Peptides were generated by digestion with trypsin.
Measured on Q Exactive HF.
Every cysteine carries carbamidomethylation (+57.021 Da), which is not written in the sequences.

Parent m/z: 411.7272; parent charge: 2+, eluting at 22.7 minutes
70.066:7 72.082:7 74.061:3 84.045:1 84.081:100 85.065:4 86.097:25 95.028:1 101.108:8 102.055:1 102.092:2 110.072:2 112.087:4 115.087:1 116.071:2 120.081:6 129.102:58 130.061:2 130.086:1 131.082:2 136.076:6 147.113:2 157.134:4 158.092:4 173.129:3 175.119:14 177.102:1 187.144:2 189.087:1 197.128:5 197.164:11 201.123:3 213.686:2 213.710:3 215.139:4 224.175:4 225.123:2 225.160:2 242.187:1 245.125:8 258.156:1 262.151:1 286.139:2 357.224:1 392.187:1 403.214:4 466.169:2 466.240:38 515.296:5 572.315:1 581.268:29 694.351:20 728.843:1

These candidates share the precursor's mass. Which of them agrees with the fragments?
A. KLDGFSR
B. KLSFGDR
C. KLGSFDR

The peptide is KLDGFSR (A). Matched fragment ions of the b and y series: 6 for A, 4 for B and 4 for C.

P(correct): 95%
Fragment ions: immonium K-NH3 = 84.081, immonium L/I = 86.097, a1 = 101.108, immonium R-NH3 = 112.087, immonium F = 120.081, y1-NH3 = 158.092, y1 = 175.119, b2-H2O = 224.175, b2-NH3 = 225.160, b2 = 242.187, y2-NH3 = 245.125, y2 = 262.151, LDG internal = 286.139, prec-NH3^2+ = 403.214, y4 = 466.240, y5 = 581.268, y6 = 694.351